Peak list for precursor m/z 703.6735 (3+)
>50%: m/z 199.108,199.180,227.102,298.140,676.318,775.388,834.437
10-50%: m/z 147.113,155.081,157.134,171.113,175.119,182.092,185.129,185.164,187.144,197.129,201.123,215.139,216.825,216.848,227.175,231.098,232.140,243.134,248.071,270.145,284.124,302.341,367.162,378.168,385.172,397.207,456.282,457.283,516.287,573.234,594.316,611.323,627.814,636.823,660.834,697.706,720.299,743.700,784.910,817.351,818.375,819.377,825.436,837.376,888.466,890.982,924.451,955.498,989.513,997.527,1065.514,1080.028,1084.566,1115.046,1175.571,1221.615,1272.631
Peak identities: 175.119 y1 +R, 232.140 y2 +G, 516.287 y5 +NGL, 676.318 y6 +C[Carbamidomethyl], 775.388 y7 +V, 888.466 y8 +L, 989.513 y9 +T, 1175.571 y11 +GE, 1272.631 y12 +P, 636.823 y12 2+, 248.071 b2 +SC[Carbamidomethyl], 837.376 b7, 627.814 y12-H2O 2+, 573.234 b5-H2O, 720.299 b6-H2O, 819.377 b7-H2O, 284.124 int. PGE, 378.168 int. TEF, 385.172 int. PGET
Top candidate: SC[Carbamidomethyl]LTEFVPGETLVC[Carbamidomethyl]NGLGR
Match confidence: 99%
Mods: carbamidomethylation on C2 and carbamidomethylation on C14
Molecular formula: C89H145N25O30S2
Monoisotopic mass: 2108.0031 Da
Precursor neutral mass: 2107.999 Da
Residues whose order the peaks leave open: S1-C2, L3-V7, G9-E10, N15-L17

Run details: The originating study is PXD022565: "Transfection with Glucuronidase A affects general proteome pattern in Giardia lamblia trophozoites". The sample is from Giardia duodenalis assemblage B. The sample: strain: WBC6; material: trophozoites; genotype: wild type (untransfected); medium: modified TYI-S-33. Proteolysis was carried out with trypsin. Peptides were fragmented with HCD and the spectra were recorded on Q Exactive HF.